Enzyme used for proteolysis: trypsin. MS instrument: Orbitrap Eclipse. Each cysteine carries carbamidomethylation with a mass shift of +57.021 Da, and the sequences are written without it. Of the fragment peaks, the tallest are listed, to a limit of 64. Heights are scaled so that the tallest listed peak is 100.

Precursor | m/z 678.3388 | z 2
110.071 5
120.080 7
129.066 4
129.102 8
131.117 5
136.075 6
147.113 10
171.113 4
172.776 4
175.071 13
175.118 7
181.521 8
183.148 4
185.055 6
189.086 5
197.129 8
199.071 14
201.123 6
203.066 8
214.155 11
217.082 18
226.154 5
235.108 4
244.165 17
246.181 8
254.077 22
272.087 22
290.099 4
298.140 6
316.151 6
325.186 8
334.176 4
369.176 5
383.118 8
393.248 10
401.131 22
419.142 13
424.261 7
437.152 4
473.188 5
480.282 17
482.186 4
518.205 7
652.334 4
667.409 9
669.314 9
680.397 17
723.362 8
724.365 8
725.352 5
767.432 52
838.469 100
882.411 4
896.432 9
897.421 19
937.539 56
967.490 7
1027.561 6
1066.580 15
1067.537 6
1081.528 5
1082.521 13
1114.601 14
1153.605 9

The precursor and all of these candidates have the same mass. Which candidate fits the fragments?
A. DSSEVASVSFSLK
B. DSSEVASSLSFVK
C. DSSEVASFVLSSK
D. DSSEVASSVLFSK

B, DSSEVASSLSFVK.

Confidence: 99%
Interpreted peaks: 147.113 y1 +K | 246.181 y2 +V | 393.248 y3 +F | 480.282 y4 +S | 680.397 y6 +SL | 767.432 y7 +S | 838.469 y8 +A | 937.539 y9 +V | 1066.580 y10 +E | 1153.605 y11 +S | 203.066 b2 +DS | 290.099 b3 +S | 419.142 b4 +E | 518.205 b5 +V | 129.102 y1-H2O | 185.055 b2-H2O | 272.087 b3-H2O | 401.131 b4-H2O | 175.071 a2 | 171.113 internal-VA | 189.086 internal-SE-CO | 199.071 internal-SE-H2O | 201.123 internal-SL | 217.082 internal-SE | 235.108 internal-SF | 298.140 internal-SEV-H2O | 316.151 internal-SEV | 334.176 internal-SFV | 120.080 imm. F